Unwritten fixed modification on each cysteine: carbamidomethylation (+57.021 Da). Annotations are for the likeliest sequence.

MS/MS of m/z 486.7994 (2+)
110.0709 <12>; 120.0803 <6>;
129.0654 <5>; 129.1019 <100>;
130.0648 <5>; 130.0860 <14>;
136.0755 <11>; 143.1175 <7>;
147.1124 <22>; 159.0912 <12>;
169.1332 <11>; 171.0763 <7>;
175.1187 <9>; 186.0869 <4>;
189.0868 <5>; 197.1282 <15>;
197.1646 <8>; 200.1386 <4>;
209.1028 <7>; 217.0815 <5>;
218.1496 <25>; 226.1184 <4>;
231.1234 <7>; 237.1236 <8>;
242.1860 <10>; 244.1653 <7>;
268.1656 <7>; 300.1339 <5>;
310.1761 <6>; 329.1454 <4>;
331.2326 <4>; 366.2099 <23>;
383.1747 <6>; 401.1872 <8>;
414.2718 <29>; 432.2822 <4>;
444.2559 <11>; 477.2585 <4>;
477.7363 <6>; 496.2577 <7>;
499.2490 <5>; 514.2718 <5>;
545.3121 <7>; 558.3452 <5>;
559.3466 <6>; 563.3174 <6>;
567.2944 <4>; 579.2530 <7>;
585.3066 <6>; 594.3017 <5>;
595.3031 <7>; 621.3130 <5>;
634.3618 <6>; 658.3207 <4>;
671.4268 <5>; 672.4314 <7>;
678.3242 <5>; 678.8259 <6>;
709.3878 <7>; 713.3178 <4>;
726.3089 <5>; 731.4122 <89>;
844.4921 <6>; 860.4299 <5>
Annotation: 129.10: y1-H2O, 731.41: y7, 414.27: y4-H2O, 218.15: y2, 366.21: y7++, 147.11: y1, 197.13: b4-NH3++, 130.09: y1-NH3, 242.19: b2, 401.19: int PAMT, 545.31: y5-H2O, 563.32: y5, 585.31: int PAMTIA, 844.49: y8, 634.36: y6, 514.27: int PAMTI, 200.14: y2-H2O, 331.23: y3, 432.28: y4
Hits:
* KIPAMTIAK	0.99
PTMs: none
Elemental formula: C44H81N11O11S
Monoisotopic mass: 971.5838 Da
Mass error: +0.5 ppm
Cleavages seen: 8 of 8
Residues the ladder does not order: none

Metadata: Species: Homo sapiens. Sample details: strain: IM-9; material: cells; genotype: overexpression of HA-PTTG1; treatment: anti-HA immunoprecipitation (bait HA-PTTG1); extract: anti-HA agarose immunoprecipitate, SDS-PAGE gel bands. Protease for the digest: trypsin. Tandem mass spectra were obtained on LTQ Orbitrap by means of HCD fragmentation.